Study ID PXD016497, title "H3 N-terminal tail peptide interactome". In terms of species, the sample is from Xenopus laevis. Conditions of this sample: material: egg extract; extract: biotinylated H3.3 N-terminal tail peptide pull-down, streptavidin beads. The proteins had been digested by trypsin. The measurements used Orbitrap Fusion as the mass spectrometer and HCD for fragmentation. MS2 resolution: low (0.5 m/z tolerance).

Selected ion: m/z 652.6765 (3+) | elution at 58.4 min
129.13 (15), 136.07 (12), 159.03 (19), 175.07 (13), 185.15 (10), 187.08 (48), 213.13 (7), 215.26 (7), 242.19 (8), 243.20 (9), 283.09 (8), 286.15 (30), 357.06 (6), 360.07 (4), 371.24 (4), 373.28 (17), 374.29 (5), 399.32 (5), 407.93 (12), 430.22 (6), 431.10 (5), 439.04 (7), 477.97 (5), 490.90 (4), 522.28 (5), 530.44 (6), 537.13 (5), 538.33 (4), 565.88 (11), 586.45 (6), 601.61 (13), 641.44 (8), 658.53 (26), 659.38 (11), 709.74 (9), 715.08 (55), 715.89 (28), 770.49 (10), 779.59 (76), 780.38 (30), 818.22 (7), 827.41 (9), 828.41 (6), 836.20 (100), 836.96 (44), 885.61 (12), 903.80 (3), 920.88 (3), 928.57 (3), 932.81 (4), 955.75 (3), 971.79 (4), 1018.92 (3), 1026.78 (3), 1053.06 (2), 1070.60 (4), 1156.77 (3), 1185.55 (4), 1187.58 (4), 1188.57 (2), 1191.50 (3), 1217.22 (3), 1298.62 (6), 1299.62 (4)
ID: DAVLELNASNDRGIDVVR
Certainty: 99%
Modified residues: none | Theoretical neutral mass: 1955.0072 Da | Mass error: +0.2 ppm | Matched intensity: 59% | Measured neutral mass: 1955.008 Da
Explained peaks:
159.03: a2
175.07: y1
187.08: b2
286.15: b3
373.28: y3
374.29: y3 M+1
399.32: b4
407.93: y7^2
522.28: y9^2
565.88: y10^2
601.61: y11^2 or y5
658.53: y6 or y12^2
715.08: y13^2
770.49: y14-18^2
779.59: y14^2
827.41: y15-17^2 or y15-18^2
836.20: y15^2
885.61: y16^2
1298.62: b12
1299.62: b12 M+1